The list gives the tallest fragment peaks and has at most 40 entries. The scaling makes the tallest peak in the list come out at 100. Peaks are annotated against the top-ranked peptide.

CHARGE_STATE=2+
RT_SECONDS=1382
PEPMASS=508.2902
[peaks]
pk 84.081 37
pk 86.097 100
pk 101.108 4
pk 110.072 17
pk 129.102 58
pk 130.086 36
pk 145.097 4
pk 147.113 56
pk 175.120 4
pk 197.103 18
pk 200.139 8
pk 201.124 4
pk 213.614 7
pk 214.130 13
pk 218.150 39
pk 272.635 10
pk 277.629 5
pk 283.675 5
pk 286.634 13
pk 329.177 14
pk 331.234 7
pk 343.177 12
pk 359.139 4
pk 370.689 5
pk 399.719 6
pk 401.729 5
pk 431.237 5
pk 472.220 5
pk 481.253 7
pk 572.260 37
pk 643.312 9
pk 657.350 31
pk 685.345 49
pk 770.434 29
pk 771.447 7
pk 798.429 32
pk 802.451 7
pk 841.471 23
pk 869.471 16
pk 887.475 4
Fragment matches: {"y1 +K": 147.11, "y2 +A": 218.15, "y3 +L": 331.23, "y7": 802.45, "y7^2": 401.73, "b2 +GR": 214.13, "b5 +PTC(+57.02)": 572.26, "b5^2": 286.63, "b6 +I": 685.35, "b6^2": 343.18, "b7 +L": 798.43, "b7^2": 399.72, "b8 +A": 869.47, "y1-18": 129.10, "y1-17": 130.09, "y2-18": 200.14, "y2-17": 201.12, "b2-17": 197.10, "b5-18^2": 277.63, "a6": 657.35, "a7": 770.43, "a8": 841.47, "int. PTC(+57.02)": 359.14, "int. PTC(+57.02)I": 472.22, "immonium K-17": 84.08, "immonium L/I": 86.10, "immonium K": 101.11}
Sequences that fit:
- GRPTC(+57.02)ILAK: 0.98
Calculated monoisotopic mass: 1014.5644 Da
Cleavages seen: 5 of 8
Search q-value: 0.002
Measured neutral mass: 1014.566 Da
Order not shown by the fragments: G1-R2, P3-C5

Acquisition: Sample from Dreissena polymorpha. Enzyme: trypsin. The instrument was Q Exactive HF.